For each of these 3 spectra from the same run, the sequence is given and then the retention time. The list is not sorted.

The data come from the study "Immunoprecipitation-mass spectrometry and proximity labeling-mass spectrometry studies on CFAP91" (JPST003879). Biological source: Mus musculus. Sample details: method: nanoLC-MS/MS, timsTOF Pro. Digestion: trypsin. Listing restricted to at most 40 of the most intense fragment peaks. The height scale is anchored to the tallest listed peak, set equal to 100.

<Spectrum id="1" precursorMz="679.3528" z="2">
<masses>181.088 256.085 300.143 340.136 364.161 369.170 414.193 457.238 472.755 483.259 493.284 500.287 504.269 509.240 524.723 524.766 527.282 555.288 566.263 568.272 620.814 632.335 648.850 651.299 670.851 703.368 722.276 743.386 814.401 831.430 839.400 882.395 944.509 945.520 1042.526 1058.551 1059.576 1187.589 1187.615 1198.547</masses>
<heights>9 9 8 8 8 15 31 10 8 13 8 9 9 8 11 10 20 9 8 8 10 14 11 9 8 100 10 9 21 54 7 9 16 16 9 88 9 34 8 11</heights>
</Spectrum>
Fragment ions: y4 (504.27) | y5 +Q (632.34) | y6 +A (703.37) | y7 +Q (831.43) | y8 +L (944.51) | y8^2 (472.76) | y9 +N (1058.55) | y10 +E (1187.59) | b3 +[Carbamidomethyl]-IEN (414.19) | b4 +L (527.28) | y7-NH3 (814.40) | p-NH3^2 (670.85) | y8 isotope (945.52)
Top hit: [Carbamidomethyl]-IENLQAQSELR (confidence 0.90)
RT (min): 7.5

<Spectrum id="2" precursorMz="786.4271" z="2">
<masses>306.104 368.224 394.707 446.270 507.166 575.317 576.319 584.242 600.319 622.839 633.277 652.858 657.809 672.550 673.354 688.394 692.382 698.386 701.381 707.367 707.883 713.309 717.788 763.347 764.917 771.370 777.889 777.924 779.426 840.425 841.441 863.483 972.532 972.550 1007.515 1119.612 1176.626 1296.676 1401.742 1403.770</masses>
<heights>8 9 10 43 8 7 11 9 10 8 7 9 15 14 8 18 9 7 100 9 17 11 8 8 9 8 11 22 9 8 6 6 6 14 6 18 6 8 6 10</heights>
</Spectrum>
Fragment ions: y4 (446.27) | y5 +E (575.32) | y6 +L (688.39) | y9 +GNL (972.55) | y10 +F (1119.61) | y11 +G (1176.63) | y12^2 +Q (652.86) | y13 +P (1401.74) | y13^2 (701.38) | b5 (600.32) | b7 +GN (771.37) | b12 (1296.68) | y13-H2O^2 (692.38) | a3 (368.22) | p-NH3^2 (777.92)
Top hit: [Carbamidomethyl]-IPQGFGNLLEGLTR (confidence 0.90)
RT (min): 17.5

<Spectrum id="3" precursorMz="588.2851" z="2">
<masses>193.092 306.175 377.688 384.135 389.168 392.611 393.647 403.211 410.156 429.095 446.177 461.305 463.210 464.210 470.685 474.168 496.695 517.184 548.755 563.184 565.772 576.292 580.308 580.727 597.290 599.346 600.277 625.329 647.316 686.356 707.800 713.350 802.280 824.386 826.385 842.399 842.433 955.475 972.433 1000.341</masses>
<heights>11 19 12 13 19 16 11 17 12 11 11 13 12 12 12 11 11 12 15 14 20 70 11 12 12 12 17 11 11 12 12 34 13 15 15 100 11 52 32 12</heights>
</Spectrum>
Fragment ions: y6 (576.29) | y8 +EH (842.40) | y9 +L (955.48) | b3 +[Carbamidomethyl]-YLE (463.21) | b4 +H (600.28) | b5 +L (713.35) | b8 +SGD (972.43) | y5-NH3 (446.18) | y8-H2O (824.39) | a1 (193.09) | a2 (306.18)
Top hit: [Carbamidomethyl]-YLEHLSGDGK (confidence 0.85)
RT (min): 5.2